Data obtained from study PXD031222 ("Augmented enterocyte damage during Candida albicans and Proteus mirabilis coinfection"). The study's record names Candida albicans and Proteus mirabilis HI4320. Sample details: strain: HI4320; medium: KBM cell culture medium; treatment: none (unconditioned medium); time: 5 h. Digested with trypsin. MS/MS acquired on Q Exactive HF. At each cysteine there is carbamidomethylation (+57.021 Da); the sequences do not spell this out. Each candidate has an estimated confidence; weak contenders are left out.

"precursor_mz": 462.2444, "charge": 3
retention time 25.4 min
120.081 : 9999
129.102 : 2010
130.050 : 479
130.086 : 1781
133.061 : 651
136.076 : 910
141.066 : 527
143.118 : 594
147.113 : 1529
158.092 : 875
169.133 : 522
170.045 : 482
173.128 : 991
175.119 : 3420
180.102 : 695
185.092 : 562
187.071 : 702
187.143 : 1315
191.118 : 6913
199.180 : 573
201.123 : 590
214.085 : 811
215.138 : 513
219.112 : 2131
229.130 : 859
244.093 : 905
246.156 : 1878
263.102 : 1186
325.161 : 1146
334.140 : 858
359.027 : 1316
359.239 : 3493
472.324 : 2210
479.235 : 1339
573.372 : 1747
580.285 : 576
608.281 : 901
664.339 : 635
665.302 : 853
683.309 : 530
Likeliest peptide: EGRPGEGETLIAR
Confidence in the match: firm
Mods: none; Formula: C57H97N19O21; Bonds covered: 7 of 12; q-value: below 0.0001; Species: Proteus mirabilis; Measured neutral mass: 1383.711 Da
What each peak is:
ion	m/z
y3+	359.239
y1+	175.119
y4+	472.324
y2+	246.156
y5+	573.372
b5-H2O+	479.235
b3-H2O+	325.161
internal GEG	244.093
b6-H2O+	608.281
y1-NH3+	158.092
y2-NH3+	229.130
b7-H2O+	665.302
b2+	187.071
b7+	683.309